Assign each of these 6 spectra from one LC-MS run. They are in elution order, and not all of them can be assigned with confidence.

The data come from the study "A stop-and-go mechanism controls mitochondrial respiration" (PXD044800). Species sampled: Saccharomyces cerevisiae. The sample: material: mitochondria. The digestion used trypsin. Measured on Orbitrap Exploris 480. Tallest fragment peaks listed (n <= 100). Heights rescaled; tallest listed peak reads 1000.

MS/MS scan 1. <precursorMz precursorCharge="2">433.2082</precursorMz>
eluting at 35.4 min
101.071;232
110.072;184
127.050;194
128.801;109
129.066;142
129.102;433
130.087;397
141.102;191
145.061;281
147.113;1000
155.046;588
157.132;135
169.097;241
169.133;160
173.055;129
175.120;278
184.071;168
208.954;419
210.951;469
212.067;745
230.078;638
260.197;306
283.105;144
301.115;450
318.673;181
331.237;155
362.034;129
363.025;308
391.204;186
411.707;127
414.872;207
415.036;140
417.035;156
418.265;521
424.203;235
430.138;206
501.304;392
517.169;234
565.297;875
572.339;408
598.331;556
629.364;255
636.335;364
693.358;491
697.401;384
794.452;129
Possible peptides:
1. [Formyl]-GSGAM[Oxidation]SAIK, 90%
Modified residues: formylation on the N-terminus and oxidation on M5
Theoretical neutral mass: 864.4011 Da
Cleavages seen: 7 of 8
Species: Saccharomyces cerevisiae
Annotation:
147.113 y1
260.197 y2
331.237 y3
418.265 y4
565.297 y5
636.335 y6
318.673 y6 2+
693.358 y7
173.055 b2
230.078 b3
301.115 b4
129.102 y1-H2O
130.087 y1-NH3
501.304 y5-CH4SO
572.339 y6-CH4SO
629.364 y7-CH4SO
155.046 b2-H2O
212.067 b3-H2O
283.105 b4-H2O
430.138 b5-H2O
517.169 b6-H2O
145.061 a2
424.203 prec-H2O 2+
101.071 internal-GA-CO
129.066 internal-GA

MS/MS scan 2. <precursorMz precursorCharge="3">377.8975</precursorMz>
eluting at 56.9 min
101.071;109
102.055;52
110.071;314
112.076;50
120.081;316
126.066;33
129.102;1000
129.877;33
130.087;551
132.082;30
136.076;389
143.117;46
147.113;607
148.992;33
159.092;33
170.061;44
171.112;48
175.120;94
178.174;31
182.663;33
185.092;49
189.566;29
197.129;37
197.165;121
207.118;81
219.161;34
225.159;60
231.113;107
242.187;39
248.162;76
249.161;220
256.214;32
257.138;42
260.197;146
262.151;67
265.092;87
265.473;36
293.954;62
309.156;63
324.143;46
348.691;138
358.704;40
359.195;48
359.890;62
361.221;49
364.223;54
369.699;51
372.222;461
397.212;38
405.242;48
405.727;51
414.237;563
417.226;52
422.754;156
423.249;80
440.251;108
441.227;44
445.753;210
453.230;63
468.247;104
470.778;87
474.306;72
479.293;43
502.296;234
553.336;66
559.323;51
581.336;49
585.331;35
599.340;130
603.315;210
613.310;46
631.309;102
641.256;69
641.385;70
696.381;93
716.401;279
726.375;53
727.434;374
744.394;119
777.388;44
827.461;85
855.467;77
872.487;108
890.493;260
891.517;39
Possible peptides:
1. KLYKD[Dehydrated]EIIK, 60%
2. KLYKDE[Dehydrated]IIK, 30%
Positional isomers that this scan does not fully resolve.
Species: Saccharomyces cerevisiae
Annotation (top candidate):
147.113 y1
260.197 y2
599.340 y5
727.434 y6
364.223 y6 2+
890.493 y7
445.753 y7 2+
502.296 y8 2+
242.187 b2
872.487 b7
129.102 y1-H2O
130.087 y1-NH3
581.336 y5-H2O
225.159 b2-NH3
855.467 b7-NH3
372.222 prec-NH3 3+
468.247 internal-KD[Dehydrated]EI
102.055 imm E
136.076 imm Y

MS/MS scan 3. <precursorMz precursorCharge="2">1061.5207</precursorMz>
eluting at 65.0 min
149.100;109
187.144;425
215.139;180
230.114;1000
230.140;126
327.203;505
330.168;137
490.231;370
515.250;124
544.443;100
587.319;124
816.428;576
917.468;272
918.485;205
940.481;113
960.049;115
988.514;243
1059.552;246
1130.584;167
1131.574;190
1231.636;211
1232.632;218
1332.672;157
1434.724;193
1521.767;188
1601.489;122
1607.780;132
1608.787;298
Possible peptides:
1. TLDGQSSTTTAAATPTKPYPN, 99%
Modified residues: none
Theoretical neutral mass: 2121.0226 Da
Cleavages seen: 12 of 20
Species: Saccharomyces cerevisiae
Annotation:
230.114 y2
490.231 y4
816.428 y7
917.468 y8
988.514 y9
1059.552 y10
1130.584 y11
1231.636 y12
1332.672 y13
1607.780 y16
215.139 b2
330.168 b3
515.250 b5
187.144 a2
327.203 internal-PTK
587.319 internal-PTKPY
1232.632 y12 isotope

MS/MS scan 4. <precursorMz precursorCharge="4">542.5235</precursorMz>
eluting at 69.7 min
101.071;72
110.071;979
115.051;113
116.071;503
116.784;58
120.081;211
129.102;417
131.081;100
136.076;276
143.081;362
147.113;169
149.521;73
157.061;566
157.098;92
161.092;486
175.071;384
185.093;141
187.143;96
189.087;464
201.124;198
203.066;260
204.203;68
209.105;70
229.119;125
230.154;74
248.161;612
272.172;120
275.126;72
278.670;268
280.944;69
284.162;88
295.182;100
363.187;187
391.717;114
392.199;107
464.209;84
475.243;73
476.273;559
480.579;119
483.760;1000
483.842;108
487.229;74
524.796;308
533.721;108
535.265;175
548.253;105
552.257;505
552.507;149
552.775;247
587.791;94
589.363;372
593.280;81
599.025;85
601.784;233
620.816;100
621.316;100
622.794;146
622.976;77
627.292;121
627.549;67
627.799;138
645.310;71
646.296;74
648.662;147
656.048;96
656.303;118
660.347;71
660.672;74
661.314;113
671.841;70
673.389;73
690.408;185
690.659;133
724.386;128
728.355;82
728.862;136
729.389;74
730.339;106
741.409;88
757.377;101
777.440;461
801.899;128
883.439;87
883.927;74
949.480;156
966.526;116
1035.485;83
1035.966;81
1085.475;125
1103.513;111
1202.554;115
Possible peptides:
1. STPSKDSNKN[Deamidated]GSSVSTILDTK, 75%
2. STPSKDSN[Deamidated]KNGSSVSTILDTK, 15%
Species: Saccharomyces cerevisiae
Annotation (top candidate):
147.113 y1
248.161 y2
363.187 y3
476.273 y4
589.363 y5
295.182 y5 2+
690.408 y6
777.440 y7
660.347 y19 3+
189.087 b2
646.296 b13 2+
129.102 y1-H2O
230.154 y2-H2O
116.071 y2-NH3 2+
673.389 y6-NH3
730.339 b15-H2O 2+
161.092 a2

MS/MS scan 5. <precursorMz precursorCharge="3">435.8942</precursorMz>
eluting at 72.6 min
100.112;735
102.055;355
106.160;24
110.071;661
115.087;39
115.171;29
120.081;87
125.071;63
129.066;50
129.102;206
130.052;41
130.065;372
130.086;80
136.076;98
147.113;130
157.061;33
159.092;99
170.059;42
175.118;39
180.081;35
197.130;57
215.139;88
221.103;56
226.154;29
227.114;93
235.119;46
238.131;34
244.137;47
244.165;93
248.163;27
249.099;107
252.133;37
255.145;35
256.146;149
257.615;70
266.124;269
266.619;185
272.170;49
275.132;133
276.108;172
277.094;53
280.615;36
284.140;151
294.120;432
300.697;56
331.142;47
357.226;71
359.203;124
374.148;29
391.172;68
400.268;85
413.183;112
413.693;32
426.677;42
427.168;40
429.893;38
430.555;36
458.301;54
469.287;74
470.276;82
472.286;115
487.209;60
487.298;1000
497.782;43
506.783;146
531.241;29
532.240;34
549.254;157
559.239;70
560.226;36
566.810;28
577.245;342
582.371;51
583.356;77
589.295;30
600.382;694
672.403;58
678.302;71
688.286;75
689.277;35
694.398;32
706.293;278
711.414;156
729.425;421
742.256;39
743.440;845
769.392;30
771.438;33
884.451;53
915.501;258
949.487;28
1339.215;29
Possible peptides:
1. [Formyl]-QHPWELSRPK, 85%
Modified residues: formylation on the N-terminus
Theoretical neutral mass: 1304.6626 Da
Cleavages seen: 9 of 9
Species: Saccharomyces cerevisiae
Annotation:
147.113 y1
244.165 y2
400.268 y3
487.298 y4
600.382 y5
300.697 y5 2+
729.425 y6
915.501 y7
506.783 y8 2+
157.061 b1
294.120 b2
391.172 b3
577.245 b4
706.293 b5
129.102 y1-H2O
130.086 y1-NH3
226.154 y2-H2O
469.287 y4-H2O
470.276 y4-NH3
582.371 y5-H2O
583.356 y5-NH3
711.414 y6-H2O
497.782 y8-H2O 2+
276.108 b2-H2O
277.094 b2-NH3
374.148 b3-NH3
559.239 b4-H2O
560.226 b4-NH3
280.615 b4-NH3 2+
688.286 b5-H2O
129.066 a1
266.124 a2
549.254 a4
678.302 a5
429.893 prec-H2O 3+
235.119 internal-HP
256.146 internal-PW-CO
284.140 internal-PW
357.226 internal-LSR
413.183 internal-PWE
102.055 imm E
110.071 imm H
159.092 imm W

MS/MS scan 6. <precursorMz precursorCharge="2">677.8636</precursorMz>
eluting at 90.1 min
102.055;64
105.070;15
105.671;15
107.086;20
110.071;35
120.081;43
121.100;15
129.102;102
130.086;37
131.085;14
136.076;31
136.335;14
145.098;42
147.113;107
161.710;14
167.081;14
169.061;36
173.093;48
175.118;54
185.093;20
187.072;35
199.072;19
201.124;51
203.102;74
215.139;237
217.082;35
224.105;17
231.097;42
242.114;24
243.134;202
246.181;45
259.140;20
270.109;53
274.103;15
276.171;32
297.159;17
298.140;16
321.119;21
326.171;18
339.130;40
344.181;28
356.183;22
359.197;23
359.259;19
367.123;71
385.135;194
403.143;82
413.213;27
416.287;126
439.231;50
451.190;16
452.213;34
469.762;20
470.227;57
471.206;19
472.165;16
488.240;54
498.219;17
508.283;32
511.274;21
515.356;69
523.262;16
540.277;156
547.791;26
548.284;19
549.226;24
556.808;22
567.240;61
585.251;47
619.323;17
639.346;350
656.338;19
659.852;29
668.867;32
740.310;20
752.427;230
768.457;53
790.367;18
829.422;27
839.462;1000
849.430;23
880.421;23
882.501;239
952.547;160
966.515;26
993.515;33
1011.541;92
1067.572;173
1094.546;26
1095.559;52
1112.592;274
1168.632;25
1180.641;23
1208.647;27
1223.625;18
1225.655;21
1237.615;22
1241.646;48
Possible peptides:
1. LETEND[Dehydrated]GVVGLVK, 85%
Modified residues: dehydration on D6
Theoretical neutral mass: 1353.7140 Da
Cleavages seen: 10 of 12
Species: Saccharomyces cerevisiae
Annotation:
147.113 y1
246.181 y2
359.259 y3
416.287 y4
515.356 y5
768.457 y8
882.501 y9
1011.541 y10
1112.592 y11
556.808 y11 2+
1241.646 y12
243.134 b2
344.181 b3
129.102 y1-H2O
130.086 y1-NH3
1095.559 y11-NH3
547.791 y11-H2O 2+
548.284 y11-NH3 2+
1223.625 y12-H2O
326.171 b3-H2O
215.139 a2
668.867 prec-H2O 2+
102.055 imm E